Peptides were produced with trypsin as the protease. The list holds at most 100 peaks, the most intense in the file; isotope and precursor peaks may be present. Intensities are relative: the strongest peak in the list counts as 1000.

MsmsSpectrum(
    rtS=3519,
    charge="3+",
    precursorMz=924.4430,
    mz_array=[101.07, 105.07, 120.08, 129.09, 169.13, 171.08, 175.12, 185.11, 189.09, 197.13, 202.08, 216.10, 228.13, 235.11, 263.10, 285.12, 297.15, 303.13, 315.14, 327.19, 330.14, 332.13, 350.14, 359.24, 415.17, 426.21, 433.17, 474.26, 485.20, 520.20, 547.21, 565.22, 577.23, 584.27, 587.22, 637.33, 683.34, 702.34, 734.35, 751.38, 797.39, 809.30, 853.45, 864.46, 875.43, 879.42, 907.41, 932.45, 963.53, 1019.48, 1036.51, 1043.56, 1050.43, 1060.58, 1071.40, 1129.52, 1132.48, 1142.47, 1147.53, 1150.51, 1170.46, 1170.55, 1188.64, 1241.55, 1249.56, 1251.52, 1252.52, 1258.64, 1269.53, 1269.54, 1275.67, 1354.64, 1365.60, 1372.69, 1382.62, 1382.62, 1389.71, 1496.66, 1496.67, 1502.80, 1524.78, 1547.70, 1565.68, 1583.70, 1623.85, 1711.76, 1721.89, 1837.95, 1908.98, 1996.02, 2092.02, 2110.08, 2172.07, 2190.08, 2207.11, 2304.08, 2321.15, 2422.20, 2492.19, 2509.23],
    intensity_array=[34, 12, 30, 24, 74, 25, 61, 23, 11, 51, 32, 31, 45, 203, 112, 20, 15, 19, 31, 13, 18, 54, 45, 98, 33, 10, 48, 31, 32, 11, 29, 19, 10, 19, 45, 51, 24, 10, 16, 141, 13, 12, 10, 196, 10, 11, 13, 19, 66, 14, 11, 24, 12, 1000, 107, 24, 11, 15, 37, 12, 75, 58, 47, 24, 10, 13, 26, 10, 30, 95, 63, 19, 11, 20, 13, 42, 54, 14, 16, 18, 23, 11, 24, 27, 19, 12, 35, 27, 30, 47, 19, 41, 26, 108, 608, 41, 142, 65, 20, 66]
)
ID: DFSTNPNSADVVLNSQPVLNYDALR, carrying a sodium ion in place of a proton (+21.982 Da) at an undetermined site
Certainty: 90%
Observed mass: 2770.307 Da
Marked peaks: 175.12 = y1, 359.24 = y3, 637.33 = y5, 751.38 = y6, 864.46 = y7, 963.53 = y8, 1060.58 = y9, 1188.64 = y10, 1275.67 = y11, 1389.71 = y12, 1502.80 = y13, 1837.95 = y16, 1908.98 = y17, 1996.02 = y18, 2207.11 = y20, 2321.15 = y21, 2422.20 = y22, 2509.23 = y23, 263.10 = b2, 350.14 = b3, 565.22 = b5, 1071.40 = b10, 1170.46 = b11, 1269.54 = b12, 1382.62 = b13, 1496.66 = b14, 1583.70 = b15, 1711.76 = b16, 734.35 = y6-NH3, 1043.56 = y9-NH3, 1258.64 = y11-NH3, 1372.69 = y12-NH3, 2190.08 = y20-NH3, 2492.19 = y23-NH3, 433.17 = b4-H2O, 547.21 = b5-H2O, 1251.52 = b12-H2O, 1252.52 = b12-NH3, 1365.60 = b13-NH3, 1565.68 = b15-H2O, 235.11 = a2, 1142.47 = a11, 1241.55 = a12, 1354.64 = a13, 169.13 = internal-PV-CO, 189.09 = internal-ST, 197.13 = internal-PV, 202.08 = internal-NS, 216.10 = internal-TN, 228.13 = internal-LN, 285.12 = internal-STN-H2O, 303.13 = internal-STN, 330.14 = internal-NSQ, 702.34 = internal-PVLNYD, 101.07 = imm. Q, 120.08 = imm. F